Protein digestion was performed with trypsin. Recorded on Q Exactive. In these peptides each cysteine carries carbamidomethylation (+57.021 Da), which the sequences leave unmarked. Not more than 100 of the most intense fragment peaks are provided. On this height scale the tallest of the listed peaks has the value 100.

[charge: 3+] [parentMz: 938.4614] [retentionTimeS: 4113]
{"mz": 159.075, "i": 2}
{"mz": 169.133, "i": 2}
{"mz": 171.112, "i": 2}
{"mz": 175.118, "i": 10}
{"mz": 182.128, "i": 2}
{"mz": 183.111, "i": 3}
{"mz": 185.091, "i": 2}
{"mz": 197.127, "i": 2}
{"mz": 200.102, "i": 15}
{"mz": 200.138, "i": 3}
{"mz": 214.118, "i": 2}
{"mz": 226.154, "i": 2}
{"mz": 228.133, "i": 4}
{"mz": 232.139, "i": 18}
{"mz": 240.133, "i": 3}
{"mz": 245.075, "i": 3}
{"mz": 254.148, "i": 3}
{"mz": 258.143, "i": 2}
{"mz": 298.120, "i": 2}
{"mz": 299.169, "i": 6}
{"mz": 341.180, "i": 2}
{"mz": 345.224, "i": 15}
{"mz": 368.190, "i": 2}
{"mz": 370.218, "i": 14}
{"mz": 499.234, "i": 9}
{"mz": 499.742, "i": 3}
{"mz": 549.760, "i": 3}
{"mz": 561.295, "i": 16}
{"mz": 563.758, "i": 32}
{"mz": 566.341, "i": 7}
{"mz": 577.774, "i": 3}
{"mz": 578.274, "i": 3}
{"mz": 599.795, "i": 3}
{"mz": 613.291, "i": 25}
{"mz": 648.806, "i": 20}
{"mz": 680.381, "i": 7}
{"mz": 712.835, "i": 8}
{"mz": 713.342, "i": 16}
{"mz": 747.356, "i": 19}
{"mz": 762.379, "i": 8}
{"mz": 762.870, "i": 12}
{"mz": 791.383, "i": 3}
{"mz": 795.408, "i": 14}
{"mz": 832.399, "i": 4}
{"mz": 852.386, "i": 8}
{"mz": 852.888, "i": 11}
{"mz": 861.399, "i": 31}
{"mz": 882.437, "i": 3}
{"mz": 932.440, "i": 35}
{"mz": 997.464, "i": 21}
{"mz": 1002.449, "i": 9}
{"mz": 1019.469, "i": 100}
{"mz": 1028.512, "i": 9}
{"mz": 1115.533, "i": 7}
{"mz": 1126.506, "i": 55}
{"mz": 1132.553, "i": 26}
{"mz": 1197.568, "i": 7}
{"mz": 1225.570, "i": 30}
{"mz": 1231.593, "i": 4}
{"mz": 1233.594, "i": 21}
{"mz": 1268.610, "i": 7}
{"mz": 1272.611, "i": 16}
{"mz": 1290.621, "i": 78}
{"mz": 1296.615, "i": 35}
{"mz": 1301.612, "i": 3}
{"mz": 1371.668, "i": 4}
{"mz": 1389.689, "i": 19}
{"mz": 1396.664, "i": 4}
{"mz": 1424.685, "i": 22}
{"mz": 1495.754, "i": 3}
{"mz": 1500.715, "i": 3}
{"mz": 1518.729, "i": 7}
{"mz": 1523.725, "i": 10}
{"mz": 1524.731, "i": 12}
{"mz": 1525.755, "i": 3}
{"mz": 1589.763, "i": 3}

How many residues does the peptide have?
Number of residues: 28.

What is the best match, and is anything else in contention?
{"AAARPVNDSDEVAQVGTISANGESEIGR": 0.99}

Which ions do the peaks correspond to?
159.075	int. GT
169.133	int. PV-CO
171.112	int. VA
175.118	y1
197.127	int. PV
200.102	int. AQ
200.138	int. QV-CO
214.118	b3
228.133	int. QV
232.139	y2
240.133	int. VGT-H2O
245.075	int. DE
258.143	int. VGT
299.169	int. VAQ
345.224	y3
370.218	b4
499.234	b10^2
561.295	y5
563.758	b11^2
566.341	b6
613.291	b12^2
648.806	b13^2
680.381	b7
712.835	b14^2
747.356	y7
762.379	b15^2
795.408	b8
832.399	b17-H2O^2
861.399	y8
882.437	b9
932.440	y9
997.464	b10
1002.449	y10-NH3
1019.469	y10
1115.533	y11-NH3
1126.506	b11
1132.553	y11
1225.570	b12
1233.594	y12
1268.610	a13
1272.611	y13-H2O
1290.621	y13
1296.615	b13
1371.668	y27^2
1389.689	y14
1424.685	b14
1500.715	y15-NH3
1523.725	b15
1524.731	b15 isotope

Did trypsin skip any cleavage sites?
Count: 0.

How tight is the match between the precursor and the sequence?
We calculate m/z 938.4602, so the error is +1.3 ppm.

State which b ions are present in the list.
b3, b4, b6, b7, b8, b9, b10, b11, b12, b13, b14 and b15.